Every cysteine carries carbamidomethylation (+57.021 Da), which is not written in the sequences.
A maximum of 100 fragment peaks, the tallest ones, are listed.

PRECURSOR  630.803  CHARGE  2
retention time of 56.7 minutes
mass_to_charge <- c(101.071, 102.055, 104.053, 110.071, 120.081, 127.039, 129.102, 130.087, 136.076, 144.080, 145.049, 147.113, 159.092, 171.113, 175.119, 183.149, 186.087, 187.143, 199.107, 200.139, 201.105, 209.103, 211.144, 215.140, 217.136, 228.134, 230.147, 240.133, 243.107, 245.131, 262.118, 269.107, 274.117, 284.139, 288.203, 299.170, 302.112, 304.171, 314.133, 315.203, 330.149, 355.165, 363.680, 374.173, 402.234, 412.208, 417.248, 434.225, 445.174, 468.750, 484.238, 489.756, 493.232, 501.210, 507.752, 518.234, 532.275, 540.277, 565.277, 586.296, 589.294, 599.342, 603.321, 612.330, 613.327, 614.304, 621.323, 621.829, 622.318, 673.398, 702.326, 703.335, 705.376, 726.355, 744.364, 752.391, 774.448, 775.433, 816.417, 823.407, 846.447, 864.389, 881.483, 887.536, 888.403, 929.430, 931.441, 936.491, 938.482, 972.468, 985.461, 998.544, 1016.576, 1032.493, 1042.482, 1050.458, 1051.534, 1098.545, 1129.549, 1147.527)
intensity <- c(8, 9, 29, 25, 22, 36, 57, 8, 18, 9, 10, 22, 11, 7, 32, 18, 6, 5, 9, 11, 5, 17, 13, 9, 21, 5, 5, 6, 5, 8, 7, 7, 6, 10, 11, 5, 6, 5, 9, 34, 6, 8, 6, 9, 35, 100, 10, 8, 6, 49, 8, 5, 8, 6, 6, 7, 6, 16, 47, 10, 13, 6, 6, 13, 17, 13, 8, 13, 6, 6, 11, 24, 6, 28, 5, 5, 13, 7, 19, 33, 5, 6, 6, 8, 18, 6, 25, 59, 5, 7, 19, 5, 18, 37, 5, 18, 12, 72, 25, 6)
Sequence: MPTDLNGDLER 0.90
Intensity explained: 19%
Bond coverage: 9 of 10
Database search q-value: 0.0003
Assignments:
175.119  y1
417.248  y3
532.275  y4
589.294  y5
703.335  y6
816.417  y7
931.441  y8
1032.493  y9
1129.549  y10
565.277  y10^2+
330.149  b3
445.174  b4
201.105  a2
102.055  Imm-E
104.053  Imm-M
Probable co-eluting peptide: MIEITDAALRK/2 at m/z 630.85, with y1 147.113, b2 245.131, b3 374.173, y6 673.398, y7 774.448, y9 1016.576

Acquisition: Digestion protease: trypsin. Measured on Orbitrap Exploris 480 (HCD).